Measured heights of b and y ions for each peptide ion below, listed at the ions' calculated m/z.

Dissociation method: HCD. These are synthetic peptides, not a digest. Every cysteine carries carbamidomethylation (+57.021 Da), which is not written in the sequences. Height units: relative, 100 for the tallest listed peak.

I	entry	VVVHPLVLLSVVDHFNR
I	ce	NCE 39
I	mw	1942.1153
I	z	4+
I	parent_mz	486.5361
175.119 (rel. int. 18) (y1)
199.144 (rel. int. 18) (b2)
287.148 (rel. int. 20) (y4 2+)
289.162 (rel. int. 8) (y2)
298.213 (rel. int. 2) (b3)
344.662 (rel. int. 13) (y5 2+)
394.196 (rel. int. 14) (y6 2+)
435.271 (rel. int. 21) (b4)
436.230 (rel. int. 22) (y3)
443.730 (rel. int. 7) (y7 2+)
487.246 (rel. int. 16) (y8 2+)
532.324 (rel. int. 5) (b5)
543.788 (rel. int. 9) (y9 2+)
573.289 (rel. int. 100) (y4)
600.330 (rel. int. 2) (y10 2+)
645.408 (rel. int. 23) (b6)
649.864 (rel. int. 2) (y11 2+)
688.316 (rel. int. 48) (y5)
744.477 (rel. int. 17) (b7)
754.933 (rel. int. 2) (y13 2+)
787.385 (rel. int. 50) (y6)
857.561 (rel. int. 8) (b8)
886.453 (rel. int. 19) (y7)
973.485 (rel. int. 52) (y8)
1086.569 (rel. int. 30) (y9)
1199.653 (rel. int. 19) (y10)
1298.722 (rel. int. 10) (y11)
$$$$

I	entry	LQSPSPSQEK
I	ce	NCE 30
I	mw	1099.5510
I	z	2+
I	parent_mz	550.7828
147.113 (rel. int. 2) (y1)
242.150 (rel. int. 56) (b2)
276.155 (rel. int. 1) (y2)
294.653 (rel. int. 1) (y5 2+)
329.182 (rel. int. 20) (b3)
338.169 (rel. int. 1) (y6 2+)
386.695 (rel. int. 9) (y7 2+)
404.214 (rel. int. 1) (y3)
430.211 (rel. int. 5) (y8 2+)
491.246 (rel. int. 2) (y4)
494.241 (rel. int. 1) (y9 2+)
588.299 (rel. int. 23) (y5)
675.331 (rel. int. 9) (y6)
772.384 (rel. int. 56) (y7)
859.416 (rel. int. 100) (y8)
987.474 (rel. int. 1) (y9)
$$$$

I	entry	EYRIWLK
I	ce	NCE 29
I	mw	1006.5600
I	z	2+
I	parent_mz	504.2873
147.113 (rel. int. 87) (y1)
260.197 (rel. int. 36) (y2)
374.692 (rel. int. 8) (b5 2+)
431.235 (rel. int. 2) (b6 2+)
439.766 (rel. int. 42) (y6 2+)
446.276 (rel. int. 8) (y3)
449.214 (rel. int. 17) (b3)
559.360 (rel. int. 2) (y4)
562.298 (rel. int. 18) (b4)
715.461 (rel. int. 9) (y5)
748.378 (rel. int. 90) (b5)
861.462 (rel. int. 100) (b6)
878.525 (rel. int. 9) (y6)
$$$$

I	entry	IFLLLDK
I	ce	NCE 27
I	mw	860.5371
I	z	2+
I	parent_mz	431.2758
147.113 (rel. int. 11) (y1)
261.160 (rel. int. 31) (b2)
262.140 (rel. int. 17) (y2)
374.244 (rel. int. 8) (b3)
374.734 (rel. int. 5) (y6 2+)
375.224 (rel. int. 29) (y3)
488.308 (rel. int. 17) (y4)
601.392 (rel. int. 100) (y5)
748.460 (rel. int. 64) (y6)
$$$$

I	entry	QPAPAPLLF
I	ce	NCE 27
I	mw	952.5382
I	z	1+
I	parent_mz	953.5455
279.170 (rel. int. 13) (y2)
297.156 (rel. int. 8) (b3)
465.246 (rel. int. 14) (b5)
489.307 (rel. int. 100) (y4)
560.344 (rel. int. 4) (y5)
657.397 (rel. int. 66) (y6)
675.382 (rel. int. 7) (b7)
728.434 (rel. int. 18) (y7)
788.466 (rel. int. 15) (b8)
825.487 (rel. int. 5) (y8)
$$$$

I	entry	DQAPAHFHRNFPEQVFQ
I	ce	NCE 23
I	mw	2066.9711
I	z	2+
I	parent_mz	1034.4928
147.076 (rel. int. 28) (y1)
244.093 (rel. int. 7) (b2)
294.145 (rel. int. 6) (y2)
620.279 (rel. int. 9) (b6)
747.367 (rel. int. 15) (y6)
774.361 (rel. int. 10) (b13 2+)
793.387 (rel. int. 8) (y12 2+)
838.390 (rel. int. 40) (b14 2+)
877.432 (rel. int. 46) (y14 2+)
887.924 (rel. int. 62) (b15 2+)
912.950 (rel. int. 19) (y15 2+)
961.458 (rel. int. 100) (b16 2+)
976.979 (rel. int. 51) (y16 2+)
1301.639 (rel. int. 7) (y10)
1321.619 (rel. int. 12) (b11)
$$$$

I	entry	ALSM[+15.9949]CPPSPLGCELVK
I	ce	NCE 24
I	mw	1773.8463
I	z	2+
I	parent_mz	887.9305
147.113 (rel. int. 5) (y1)
185.128 (rel. int. 2) (b2)
246.181 (rel. int. 3) (y2)
272.160 (rel. int. 2) (b3)
359.265 (rel. int. 2) (y3)
419.196 (rel. int. 6) (b4)
488.308 (rel. int. 2) (y4)
550.294 (rel. int. 1) (y10 2+)
579.227 (rel. int. 26) (b5)
598.821 (rel. int. 17) (y11 2+)
648.339 (rel. int. 2) (y5)
676.279 (rel. int. 3) (b6)
678.836 (rel. int. 13) (y12 2+)
705.360 (rel. int. 9) (y6)
752.354 (rel. int. 7) (y13 2+)
773.332 (rel. int. 1) (b7)
795.870 (rel. int. 18) (y14 2+)
818.444 (rel. int. 1) (y7)
852.412 (rel. int. 2) (y15 2+)
860.364 (rel. int. 8) (b8)
915.497 (rel. int. 25) (y8)
1002.529 (rel. int. 4) (y9)
1070.501 (rel. int. 4) (b10)
1099.582 (rel. int. 16) (y10)
1127.522 (rel. int. 1) (b11)
1196.634 (rel. int. 100) (y11)
1287.553 (rel. int. 1) (b12)
1356.665 (rel. int. 15) (y12)
1416.596 (rel. int. 1) (b13)
1503.700 (rel. int. 1) (y13)
1529.680 (rel. int. 2) (b14)
1590.732 (rel. int. 2) (y14)
1628.748 (rel. int. 3) (b15)
$$$$

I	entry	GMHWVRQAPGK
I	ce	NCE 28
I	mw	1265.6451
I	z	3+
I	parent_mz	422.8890
147.113 (rel. int. 40) (y1)
204.134 (rel. int. 10) (y2)
301.187 (rel. int. 23) (y3)
326.128 (rel. int. 20) (b3)
372.224 (rel. int. 8) (y4)
378.230 (rel. int. 18) (y7 2+)
384.192 (rel. int. 8) (b6 2+)
448.221 (rel. int. 16) (b7 2+)
471.269 (rel. int. 72) (y8 2+)
483.740 (rel. int. 30) (b8 2+)
532.266 (rel. int. 13) (b9 2+)
539.799 (rel. int. 100) (y9 2+)
560.777 (rel. int. 24) (b10 2+)
755.452 (rel. int. 9) (y7)
$$$$